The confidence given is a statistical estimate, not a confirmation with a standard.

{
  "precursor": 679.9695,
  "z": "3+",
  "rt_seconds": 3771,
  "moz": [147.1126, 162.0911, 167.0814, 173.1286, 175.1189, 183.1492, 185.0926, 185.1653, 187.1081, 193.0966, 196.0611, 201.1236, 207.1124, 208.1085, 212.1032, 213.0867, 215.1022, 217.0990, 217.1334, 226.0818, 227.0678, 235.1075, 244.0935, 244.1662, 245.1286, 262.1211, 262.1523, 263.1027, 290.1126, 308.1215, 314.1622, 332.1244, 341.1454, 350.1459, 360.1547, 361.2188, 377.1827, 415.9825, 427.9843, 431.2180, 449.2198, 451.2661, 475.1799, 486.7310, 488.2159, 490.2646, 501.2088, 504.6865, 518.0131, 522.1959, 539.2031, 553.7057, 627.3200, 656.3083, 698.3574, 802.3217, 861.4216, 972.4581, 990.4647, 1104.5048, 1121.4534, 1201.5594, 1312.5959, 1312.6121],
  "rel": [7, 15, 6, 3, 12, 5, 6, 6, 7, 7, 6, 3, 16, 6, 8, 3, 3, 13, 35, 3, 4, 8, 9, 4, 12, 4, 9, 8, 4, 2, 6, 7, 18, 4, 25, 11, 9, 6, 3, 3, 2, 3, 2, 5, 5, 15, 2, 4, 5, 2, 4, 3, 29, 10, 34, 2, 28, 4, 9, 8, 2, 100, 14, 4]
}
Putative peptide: FSDPFDQPNEYAHEVSR
Probability correct: 0.99
Formula: C90H124N24O31; Intensity explained: 77%; From protein: FAD dependent oxidoreductase family protein (BG04_961, A0A0B6AB67); Measured neutral mass: 2036.887 Da; Residues whose order the peaks leave open: F1-S2, D3-Q7
Peak identities:
y1+	175.12
y2+	262.15
y3+	361.22
y4+	490.26
y5+	627.32
y5++	314.16
y6+	698.36
y7+	861.42
y7++	431.22
y8+	990.46
y9+	1104.50
y10+	1201.56
b2+	235.11
y8-H2O+	972.46
y8-H2O++	486.73
y11-NH3+	1312.60
y11-H2O++	656.31
b2-H2O+	217.10
b3-H2O+	332.12
a2+	207.11
internal-DP-CO	185.09
internal-VS	187.11
internal-PN	212.10
internal-DP	213.09
internal-PF-CO	217.13
internal-DQ	244.09
internal-PF	245.13
internal-FD	263.10
internal-DQP	341.15
internal-DPF	360.15
internal-DPFD	475.18
internal-PFDQ	488.22
internal-EYAH	501.21

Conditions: The sample was taken from Priestia megaterium NBRC 15308 = ATCC 14581. Conditions of this sample: strain: NBRC 15308 (ATCC 14581). Digestion protease: trypsin. Analysis was carried out on Q Exactive.